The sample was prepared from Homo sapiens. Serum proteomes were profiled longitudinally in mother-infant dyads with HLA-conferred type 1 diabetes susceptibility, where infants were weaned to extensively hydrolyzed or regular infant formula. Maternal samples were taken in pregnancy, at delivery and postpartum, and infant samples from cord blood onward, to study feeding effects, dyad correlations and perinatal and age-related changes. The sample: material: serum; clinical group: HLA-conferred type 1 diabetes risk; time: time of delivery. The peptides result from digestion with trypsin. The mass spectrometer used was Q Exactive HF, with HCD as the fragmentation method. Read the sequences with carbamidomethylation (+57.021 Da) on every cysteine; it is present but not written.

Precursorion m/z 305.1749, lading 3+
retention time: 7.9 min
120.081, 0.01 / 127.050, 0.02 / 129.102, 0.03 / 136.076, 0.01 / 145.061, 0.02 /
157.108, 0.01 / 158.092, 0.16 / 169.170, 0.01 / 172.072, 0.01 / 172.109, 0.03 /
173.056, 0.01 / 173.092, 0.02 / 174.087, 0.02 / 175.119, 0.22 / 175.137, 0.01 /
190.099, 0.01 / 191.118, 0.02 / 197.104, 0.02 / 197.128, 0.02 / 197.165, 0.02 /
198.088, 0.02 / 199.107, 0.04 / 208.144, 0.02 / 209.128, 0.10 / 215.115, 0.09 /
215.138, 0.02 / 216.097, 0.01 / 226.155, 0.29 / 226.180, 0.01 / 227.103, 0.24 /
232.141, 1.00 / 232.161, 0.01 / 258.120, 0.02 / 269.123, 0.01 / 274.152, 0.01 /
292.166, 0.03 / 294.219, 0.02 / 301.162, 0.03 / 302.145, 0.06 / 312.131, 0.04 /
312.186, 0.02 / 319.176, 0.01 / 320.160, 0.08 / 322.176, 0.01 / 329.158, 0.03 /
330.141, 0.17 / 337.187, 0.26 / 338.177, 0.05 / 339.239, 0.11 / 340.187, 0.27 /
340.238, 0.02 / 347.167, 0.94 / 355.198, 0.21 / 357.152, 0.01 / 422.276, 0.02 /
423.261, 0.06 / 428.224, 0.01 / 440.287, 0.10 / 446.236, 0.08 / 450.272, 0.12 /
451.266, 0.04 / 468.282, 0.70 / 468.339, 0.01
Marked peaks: {"internal N(+0.98)G-CO": 145.061, "y1-H2O": 157.108, "y1-NH3": 158.092, "internal N(+0.98)G": 173.056, "y3^2": 174.087, "y1": 175.119, "internal PE-CO": 199.107, "b2-H2O": 208.144, "b2-NH3": 209.128, "y2-NH3": 215.115, "b2": 226.155, "internal PE": 227.103, "y2": 232.141, "internal PEL-H2O": 322.176, "y3-H2O": 329.158, "y3-NH3": 330.141, "b3-H2O": 337.187, "internal PEL": 340.187, "y3": 347.167, "b3": 355.198, "y4-H2O": 428.224, "a4": 440.287, "y4": 446.236, "b4-H2O": 450.272, "b4": 468.282}
Best candidate: KPELVN(+0.98)GR [0.90]
Molecular formula: C39H68N12O13; Observed mass: 912.503 Da; Stretches of unproven order: K1-P2